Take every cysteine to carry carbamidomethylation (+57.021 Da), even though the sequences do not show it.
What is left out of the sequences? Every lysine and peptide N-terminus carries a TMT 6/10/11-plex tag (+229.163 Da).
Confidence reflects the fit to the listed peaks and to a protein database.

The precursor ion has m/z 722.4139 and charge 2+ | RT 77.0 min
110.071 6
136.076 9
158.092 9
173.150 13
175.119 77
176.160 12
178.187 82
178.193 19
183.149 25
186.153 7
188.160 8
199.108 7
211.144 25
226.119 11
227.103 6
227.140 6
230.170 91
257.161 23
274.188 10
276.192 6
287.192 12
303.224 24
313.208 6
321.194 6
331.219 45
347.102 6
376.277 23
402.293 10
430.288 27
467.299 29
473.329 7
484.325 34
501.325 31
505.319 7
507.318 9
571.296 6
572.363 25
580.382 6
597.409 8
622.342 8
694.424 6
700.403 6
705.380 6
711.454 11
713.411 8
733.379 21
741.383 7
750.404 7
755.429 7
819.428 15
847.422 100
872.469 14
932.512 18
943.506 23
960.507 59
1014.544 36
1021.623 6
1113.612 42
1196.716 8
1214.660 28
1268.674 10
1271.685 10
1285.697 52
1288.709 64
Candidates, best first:
  TVAACN(+0.98)LPIVR (secure, 99%)
Modified residues: deamidation on N6
Formula: C60[13C]4H111N16[15N]O18S
Intensity explained: 62%
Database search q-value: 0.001
Protein match: Protein AMBP (AMBP, P02760)
Location: 283-293
Species: Homo sapiens
Order not shown by the fragments: C5-N6, P8-I9
Identified fragments:
m/z 158.092: y1-NH3
m/z 175.119: y1
m/z 183.149: internal LP-CO
m/z 211.144: internal LP
m/z 230.170: tag ion
m/z 257.161: y2-NH3
m/z 274.188: y2
m/z 303.224: a1
m/z 331.219: b1
m/z 347.102: internal ACN(+0.98)
m/z 402.293: a2
m/z 430.288: b2
m/z 467.299: y4-NH3
m/z 473.329: a3
m/z 484.325: y4
m/z 501.325: b3
m/z 572.363: b4
m/z 580.382: y5-NH3
m/z 597.409: y5
m/z 713.411: prec-H2O++
m/z 819.428: a6
m/z 847.422: b6
m/z 872.469: y7
m/z 932.512: a7
m/z 943.506: y8
m/z 960.507: b7
m/z 1014.544: y9
m/z 1113.612: y10

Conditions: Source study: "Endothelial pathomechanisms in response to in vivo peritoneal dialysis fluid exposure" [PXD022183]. Organism(s): Homo sapiens. The study examines how exposure to conventional glucose-based peritoneal dialysis fluid changes the proteome of peritoneal vascular endothelium. Omental arterioles were micro-dissected from biopsies of children on peritoneal dialysis and of age-matched controls with normal renal function, then compared by TMT multiplexed proteomics; a parallel in vitro endothelial cell model tested dialysis fluid with and without alanyl-glutamine. Proteins were digested with trypsin. Mass spectrometer: Q Exactive. Fragmentation method: HCD.